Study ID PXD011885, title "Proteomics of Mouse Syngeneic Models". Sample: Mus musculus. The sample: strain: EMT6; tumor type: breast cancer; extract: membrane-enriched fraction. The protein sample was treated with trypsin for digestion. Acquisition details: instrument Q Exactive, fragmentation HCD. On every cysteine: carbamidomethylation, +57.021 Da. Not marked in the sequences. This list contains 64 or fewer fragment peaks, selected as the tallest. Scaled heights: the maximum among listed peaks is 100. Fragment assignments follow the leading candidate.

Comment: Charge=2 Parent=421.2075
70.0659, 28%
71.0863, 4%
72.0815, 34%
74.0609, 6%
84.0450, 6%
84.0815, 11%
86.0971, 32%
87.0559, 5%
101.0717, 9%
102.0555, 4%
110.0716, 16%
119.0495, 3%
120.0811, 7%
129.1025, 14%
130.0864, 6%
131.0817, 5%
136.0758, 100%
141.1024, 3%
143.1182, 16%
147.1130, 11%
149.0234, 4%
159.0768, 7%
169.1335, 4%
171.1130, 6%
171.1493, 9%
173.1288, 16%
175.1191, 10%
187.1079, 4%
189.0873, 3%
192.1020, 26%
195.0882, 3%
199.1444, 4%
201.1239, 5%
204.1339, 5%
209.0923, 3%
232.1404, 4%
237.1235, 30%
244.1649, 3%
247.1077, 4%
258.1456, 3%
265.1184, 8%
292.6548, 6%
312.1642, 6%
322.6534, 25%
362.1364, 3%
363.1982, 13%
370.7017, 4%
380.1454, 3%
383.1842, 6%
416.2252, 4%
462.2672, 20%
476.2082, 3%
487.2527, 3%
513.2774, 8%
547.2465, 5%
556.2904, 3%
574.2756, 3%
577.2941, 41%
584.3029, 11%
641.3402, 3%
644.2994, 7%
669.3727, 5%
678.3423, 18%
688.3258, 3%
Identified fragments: 175.1191 -> y1 +R, 363.1982 -> y3 +ST, 462.2672 -> y4 +V, 577.2941 -> y5 +D, 678.3423 -> y6 +T, 265.1184 -> b2 +YT, 380.1454 -> b3 +D, 247.1077 -> b2-H2O, 362.1364 -> b3-H2O, 237.1235 -> a2, 187.1079 -> VS internal, 189.0873 -> ST internal, 72.0815 -> imm. V, 74.0609 -> imm. T, 136.0758 -> imm. Y
Assignment: YTDVSTR (prob. 99%)
Mods: none | Molecular formula: C35H56N10O14 | Theoretical neutral mass: 840.3977 Da | Intensity explained: 43% | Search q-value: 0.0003 | Precursor neutral mass: 840.400 Da | Order not shown by the fragments: S5-T6